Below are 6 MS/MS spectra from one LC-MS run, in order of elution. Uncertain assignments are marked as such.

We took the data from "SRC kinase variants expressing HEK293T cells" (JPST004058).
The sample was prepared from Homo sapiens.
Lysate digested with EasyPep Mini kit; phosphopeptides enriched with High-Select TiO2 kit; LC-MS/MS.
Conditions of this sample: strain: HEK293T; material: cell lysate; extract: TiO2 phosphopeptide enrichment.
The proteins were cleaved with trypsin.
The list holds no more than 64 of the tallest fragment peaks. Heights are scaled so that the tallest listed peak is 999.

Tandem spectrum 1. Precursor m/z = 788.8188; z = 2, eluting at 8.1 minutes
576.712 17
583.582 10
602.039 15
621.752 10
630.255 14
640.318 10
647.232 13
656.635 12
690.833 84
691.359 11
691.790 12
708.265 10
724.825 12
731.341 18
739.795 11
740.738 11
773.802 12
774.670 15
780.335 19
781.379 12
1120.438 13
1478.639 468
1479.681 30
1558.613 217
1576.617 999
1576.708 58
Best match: none found

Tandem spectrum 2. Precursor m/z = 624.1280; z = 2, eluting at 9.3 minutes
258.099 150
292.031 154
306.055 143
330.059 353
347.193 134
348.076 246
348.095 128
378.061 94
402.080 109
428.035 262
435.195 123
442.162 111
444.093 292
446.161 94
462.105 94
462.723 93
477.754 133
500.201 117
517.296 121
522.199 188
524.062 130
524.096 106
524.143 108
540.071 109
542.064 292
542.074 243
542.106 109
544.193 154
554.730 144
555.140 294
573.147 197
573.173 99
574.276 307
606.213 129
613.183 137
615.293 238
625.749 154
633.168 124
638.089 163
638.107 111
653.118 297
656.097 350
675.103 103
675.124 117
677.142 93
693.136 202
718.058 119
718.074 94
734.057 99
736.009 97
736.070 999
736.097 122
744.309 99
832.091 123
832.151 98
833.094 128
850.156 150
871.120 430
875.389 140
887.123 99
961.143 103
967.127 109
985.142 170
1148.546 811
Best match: unassigned

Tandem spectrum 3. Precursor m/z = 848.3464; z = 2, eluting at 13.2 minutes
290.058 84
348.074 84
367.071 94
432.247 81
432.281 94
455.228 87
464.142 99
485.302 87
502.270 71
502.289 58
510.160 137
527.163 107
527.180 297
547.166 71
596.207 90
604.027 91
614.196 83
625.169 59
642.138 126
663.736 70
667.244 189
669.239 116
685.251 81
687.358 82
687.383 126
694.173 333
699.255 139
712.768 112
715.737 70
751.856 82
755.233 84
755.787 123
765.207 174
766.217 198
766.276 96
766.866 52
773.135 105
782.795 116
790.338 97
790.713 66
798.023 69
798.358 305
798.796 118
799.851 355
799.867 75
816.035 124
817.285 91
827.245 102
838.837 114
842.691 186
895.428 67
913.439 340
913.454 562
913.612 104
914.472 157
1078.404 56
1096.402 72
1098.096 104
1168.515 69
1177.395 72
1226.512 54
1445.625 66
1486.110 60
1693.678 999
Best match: unidentified

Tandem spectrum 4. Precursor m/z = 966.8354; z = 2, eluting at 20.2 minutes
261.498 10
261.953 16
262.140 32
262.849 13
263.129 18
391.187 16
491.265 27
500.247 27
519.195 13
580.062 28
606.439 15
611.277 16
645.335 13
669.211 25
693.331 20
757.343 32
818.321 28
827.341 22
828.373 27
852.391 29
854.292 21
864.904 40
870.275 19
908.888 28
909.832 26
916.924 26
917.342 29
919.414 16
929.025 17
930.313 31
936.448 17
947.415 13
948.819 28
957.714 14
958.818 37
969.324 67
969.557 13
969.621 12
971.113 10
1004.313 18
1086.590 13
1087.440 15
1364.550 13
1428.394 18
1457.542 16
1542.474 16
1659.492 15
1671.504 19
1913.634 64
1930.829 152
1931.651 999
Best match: no reliable match

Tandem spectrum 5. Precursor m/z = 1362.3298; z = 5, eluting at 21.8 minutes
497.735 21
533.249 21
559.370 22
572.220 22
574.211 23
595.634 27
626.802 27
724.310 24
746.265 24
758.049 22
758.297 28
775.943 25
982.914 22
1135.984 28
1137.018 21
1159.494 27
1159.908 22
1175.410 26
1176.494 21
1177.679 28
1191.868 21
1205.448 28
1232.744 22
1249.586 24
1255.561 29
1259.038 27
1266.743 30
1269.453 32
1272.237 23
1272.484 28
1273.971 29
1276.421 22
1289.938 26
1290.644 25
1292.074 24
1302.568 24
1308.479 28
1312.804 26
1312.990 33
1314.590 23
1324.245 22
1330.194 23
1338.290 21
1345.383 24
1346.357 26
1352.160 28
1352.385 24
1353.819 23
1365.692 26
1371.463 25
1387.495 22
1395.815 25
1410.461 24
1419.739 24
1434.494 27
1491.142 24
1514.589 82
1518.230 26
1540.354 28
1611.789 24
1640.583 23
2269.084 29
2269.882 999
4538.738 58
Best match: none found

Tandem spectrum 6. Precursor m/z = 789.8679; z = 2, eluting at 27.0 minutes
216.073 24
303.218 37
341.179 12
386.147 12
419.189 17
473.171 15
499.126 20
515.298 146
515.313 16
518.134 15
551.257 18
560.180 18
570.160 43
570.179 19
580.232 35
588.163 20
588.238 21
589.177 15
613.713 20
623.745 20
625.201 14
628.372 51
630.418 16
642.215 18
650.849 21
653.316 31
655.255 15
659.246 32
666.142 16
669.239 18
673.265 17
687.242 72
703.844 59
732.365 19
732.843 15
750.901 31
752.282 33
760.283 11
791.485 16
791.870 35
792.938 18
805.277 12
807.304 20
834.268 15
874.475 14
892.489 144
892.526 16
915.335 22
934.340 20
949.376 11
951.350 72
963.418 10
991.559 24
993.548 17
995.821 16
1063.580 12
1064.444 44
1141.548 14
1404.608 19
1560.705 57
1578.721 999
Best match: C(+57.02)C(+57.02)HRYSSLDPRK
Match probability: 30%
Other contenders: none found
Assignments:
* 303.218 = y2
* 515.298 = y4
* 628.372 = y5
* 934.340 = b7-17
* 951.350 = b7
* 1064.444 = b8